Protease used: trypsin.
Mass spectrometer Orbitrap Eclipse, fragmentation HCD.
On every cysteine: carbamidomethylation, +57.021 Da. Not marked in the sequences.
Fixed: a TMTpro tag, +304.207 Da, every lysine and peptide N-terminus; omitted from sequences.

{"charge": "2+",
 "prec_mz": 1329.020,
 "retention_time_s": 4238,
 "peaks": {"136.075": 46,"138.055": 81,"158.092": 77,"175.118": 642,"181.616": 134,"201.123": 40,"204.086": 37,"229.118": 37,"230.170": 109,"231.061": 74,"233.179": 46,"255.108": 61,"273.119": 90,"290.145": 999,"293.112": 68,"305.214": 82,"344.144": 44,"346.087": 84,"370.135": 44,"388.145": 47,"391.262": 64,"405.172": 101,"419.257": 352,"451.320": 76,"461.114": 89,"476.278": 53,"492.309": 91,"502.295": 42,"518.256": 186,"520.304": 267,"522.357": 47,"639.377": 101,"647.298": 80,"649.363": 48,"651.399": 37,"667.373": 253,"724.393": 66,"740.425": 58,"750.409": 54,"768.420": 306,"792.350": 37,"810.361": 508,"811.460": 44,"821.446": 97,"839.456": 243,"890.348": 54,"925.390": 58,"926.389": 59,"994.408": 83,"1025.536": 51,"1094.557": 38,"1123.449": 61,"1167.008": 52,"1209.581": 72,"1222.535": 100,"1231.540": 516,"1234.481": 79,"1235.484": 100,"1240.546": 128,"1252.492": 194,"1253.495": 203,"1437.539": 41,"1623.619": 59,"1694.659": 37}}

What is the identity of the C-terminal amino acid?
Arginine, i.e. R.

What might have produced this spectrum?
NTFTAWS(+79.97)DEES(+79.97)DYEIDDR, probability 99%

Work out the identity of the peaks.
136.075 immonium Y, 158.092 y1-NH3, 175.118 y1, 201.123 int ID-CO, 229.118 int ID, 231.061 int DD, 273.119 y2-NH3, 290.145 y2, 293.112 int YE, 305.214 cleaved tag, 344.144 int IDD, 388.145 y3-NH3, 391.262 a1, 405.172 y3, 419.257 b1, 492.309 a2, 502.295 b2-H2O, 518.256 y4, 520.304 b2, 639.377 a3, 647.298 y5, 649.363 b3-H2O, 667.373 b3, 740.425 a4, 750.409 b4-H2O, 768.420 b4, 792.350 y6-H2O, 810.361 y6, 811.460 a5, 821.446 b5-H2O, 839.456 b5, 925.390 y7, 926.389 y7+i, 994.408 y8-H3PO4, 1025.536 b6, 1094.557 b7-H3PO4, 1123.449 y9-H3PO4, 1209.581 b8-H3PO4, 1252.492 y10-H3PO4, 1253.495 y10-H3PO4+i

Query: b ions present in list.
b1, b2, b3, b4, b5 and b6.

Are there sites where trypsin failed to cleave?
Count: 0.